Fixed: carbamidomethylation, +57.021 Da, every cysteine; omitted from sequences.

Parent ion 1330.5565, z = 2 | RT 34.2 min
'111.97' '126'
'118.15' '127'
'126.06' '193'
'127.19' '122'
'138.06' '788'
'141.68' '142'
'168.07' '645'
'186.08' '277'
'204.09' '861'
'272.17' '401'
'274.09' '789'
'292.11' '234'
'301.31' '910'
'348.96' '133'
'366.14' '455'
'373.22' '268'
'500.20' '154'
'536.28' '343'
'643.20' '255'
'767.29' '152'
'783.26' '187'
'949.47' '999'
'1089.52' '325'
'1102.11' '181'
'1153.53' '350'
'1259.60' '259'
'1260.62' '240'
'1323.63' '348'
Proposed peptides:
1. EPGCGCCATCALGLGM(ox)PCGVYTPR (prob. 90%)
Modified residues: oxidation on M16
Molecular formula: C106H170N32O36S6
Calculated mass: 2659.0780 Da
Error: +7.7 ppm
Backbone bonds with an ion: 6 of 23
Source protein: Insulin-like growth factor-binding protein 4 (IGFBP4, P22692)
Residues: 50-73
Protein's organism: Homo sapiens
Precursor neutral mass: 2659.098 Da
Order not fixed by the main ion series: E1-L12, G13-L14, G15-M16, P17-V20, P23-R24
What each peak is:
  272.17 y2
  373.22 y3
  536.28 y4
  643.20 b6-H2O
  949.47 y8
  1089.52 y10-CH4SO
  1153.53 y10
  1323.63 y12

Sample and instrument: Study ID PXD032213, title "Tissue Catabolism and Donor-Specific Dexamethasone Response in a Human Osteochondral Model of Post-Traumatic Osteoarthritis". Sample species: Homo sapiens. Proteolysis was carried out with trypsin. The instrument was Q Exactive HF-X, and the fragmentation method was HCD.